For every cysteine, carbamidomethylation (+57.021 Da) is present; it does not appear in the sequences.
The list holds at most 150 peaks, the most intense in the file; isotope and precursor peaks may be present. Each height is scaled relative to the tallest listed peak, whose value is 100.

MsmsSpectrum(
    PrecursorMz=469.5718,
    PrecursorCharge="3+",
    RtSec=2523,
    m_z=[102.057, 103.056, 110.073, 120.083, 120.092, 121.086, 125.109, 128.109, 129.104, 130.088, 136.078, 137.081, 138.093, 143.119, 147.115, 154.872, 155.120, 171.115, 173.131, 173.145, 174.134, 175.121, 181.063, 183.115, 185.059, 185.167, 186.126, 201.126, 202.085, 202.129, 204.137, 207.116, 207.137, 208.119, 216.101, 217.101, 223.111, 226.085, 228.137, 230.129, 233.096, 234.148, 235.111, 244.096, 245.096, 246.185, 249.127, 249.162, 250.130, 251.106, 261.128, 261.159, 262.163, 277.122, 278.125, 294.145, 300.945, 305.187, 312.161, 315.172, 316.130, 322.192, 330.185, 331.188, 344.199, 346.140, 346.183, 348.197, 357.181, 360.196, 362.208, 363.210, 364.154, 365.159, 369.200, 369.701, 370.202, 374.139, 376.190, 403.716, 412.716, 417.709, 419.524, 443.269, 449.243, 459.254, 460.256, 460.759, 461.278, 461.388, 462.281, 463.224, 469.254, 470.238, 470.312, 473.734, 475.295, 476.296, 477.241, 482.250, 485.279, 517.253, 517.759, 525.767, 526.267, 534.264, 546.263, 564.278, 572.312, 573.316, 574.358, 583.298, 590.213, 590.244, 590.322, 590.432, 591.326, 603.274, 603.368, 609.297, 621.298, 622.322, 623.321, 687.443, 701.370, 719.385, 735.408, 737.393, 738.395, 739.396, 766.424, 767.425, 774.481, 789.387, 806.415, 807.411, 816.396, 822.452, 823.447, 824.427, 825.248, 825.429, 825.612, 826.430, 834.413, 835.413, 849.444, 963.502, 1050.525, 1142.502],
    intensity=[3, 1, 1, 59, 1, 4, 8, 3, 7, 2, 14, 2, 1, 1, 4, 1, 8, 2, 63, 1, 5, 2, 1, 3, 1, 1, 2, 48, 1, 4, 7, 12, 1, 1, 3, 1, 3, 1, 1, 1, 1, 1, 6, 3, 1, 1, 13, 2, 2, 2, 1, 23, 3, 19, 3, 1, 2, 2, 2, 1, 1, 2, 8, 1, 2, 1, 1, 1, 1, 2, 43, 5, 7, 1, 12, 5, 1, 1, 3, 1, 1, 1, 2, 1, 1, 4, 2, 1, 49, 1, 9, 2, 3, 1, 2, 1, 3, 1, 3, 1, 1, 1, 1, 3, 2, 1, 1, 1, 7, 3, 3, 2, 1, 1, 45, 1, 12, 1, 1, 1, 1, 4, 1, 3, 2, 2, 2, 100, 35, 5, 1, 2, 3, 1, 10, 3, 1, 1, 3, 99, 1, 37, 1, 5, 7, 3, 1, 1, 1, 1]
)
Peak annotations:
  175.121 y1
  322.192 y2
  459.254 y3
  230.129 y3++
  622.322 y4
  735.408 y5
  849.444 y6
  963.502 y7
  482.250 y7++
  1050.525 y8
  525.767 y8++
  244.096 b2
  357.181 b3
  473.734 y7-NH3++
  517.253 y8-NH3++
  226.085 b2-H2O
  216.101 a2
  102.057 immonium E
  110.073 immonium H
  120.083 immonium F
  136.078 immonium Y
  121.086 immonium F isotope
  137.081 immonium Y isotope
  460.256 y3 isotope
  517.759 y8-NH3++ isotope
  526.267 y8++ isotope
  623.321 y4 isotope
Putative IDs:
  NEISNNLYHFR [fairly confident]
Elemental formula: C62H91N19O19
Theoretical neutral mass: 1405.6739 Da
Intensity explained: 12%
Precursor neutral mass: 1405.694 Da
Residues whose order the peaks leave open: N1-E2
Probably mixed in: LSFEVTGGK (2+), giving y1 147.115, b2 201.126, y2 204.137, y3 261.159, b3 348.197, y4 362.208, y5 461.278, b4 477.241, y6 590.322, y7 737.393, y8 824.427

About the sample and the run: The peptides result from digestion with trypsin. Instrument: Q Exactive HF-X; fragmentation: HCD.